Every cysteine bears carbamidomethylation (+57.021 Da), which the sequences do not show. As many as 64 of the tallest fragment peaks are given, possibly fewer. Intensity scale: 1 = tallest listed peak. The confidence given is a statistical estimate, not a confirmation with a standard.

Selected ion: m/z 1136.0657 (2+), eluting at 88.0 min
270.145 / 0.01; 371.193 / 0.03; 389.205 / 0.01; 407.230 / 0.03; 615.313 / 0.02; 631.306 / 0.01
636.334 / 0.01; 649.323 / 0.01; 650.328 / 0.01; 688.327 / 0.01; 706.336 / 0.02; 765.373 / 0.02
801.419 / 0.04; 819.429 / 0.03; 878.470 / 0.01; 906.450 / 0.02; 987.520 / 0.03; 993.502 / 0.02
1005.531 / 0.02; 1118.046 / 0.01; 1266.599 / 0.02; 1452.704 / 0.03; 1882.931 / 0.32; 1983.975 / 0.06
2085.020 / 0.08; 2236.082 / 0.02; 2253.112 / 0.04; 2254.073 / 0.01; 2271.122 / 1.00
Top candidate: SVTTPYGISVSDWIEQTYPK (prob. 99%)
Mods: none
Precursor mass error: +2.7 ppm
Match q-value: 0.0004
Protein: Capsid and scaffold protein (A0A6M4B771)
Residues: 274-293
Neutral mass: 2270.117 Da
Peaks accounted for:
270.145 / 0.01 [b3-H2O]; 371.193 / 0.03 [b4-H2O]; 389.205 / 0.01 [b4]; 407.230 / 0.03 [y3]; 615.313 / 0.02 [?]; 631.306 / 0.01 [b6-H2O]
636.334 / 0.01 [y5]; 649.323 / 0.01 [b6]; 650.328 / 0.01 [?]; 688.327 / 0.01 [b7-H2O]; 706.336 / 0.02 [b7]; 765.373 / 0.02 [y6]
801.419 / 0.04 [b8-H2O]; 819.429 / 0.03 [b8]; 878.470 / 0.01 [y7]; 906.450 / 0.02 [b9]; 987.520 / 0.03 [b10-H2O]; 993.502 / 0.02 [?]
1005.531 / 0.02 [b10]; 1118.046 / 0.01 [?]; 1266.599 / 0.02 [y10]; 1452.704 / 0.03 [y12]; 1882.931 / 0.32 [y16]; 1983.975 / 0.06 [y17]
2085.020 / 0.08 [y18]; 2236.082 / 0.02 [?]; 2253.112 / 0.04 [?]; 2254.073 / 0.01 [?]; 2271.122 / 1.00 [p]

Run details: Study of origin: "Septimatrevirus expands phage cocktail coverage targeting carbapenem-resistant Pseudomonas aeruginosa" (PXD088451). Peptides were generated by digestion with trypsin. The data come from timsTOF HT.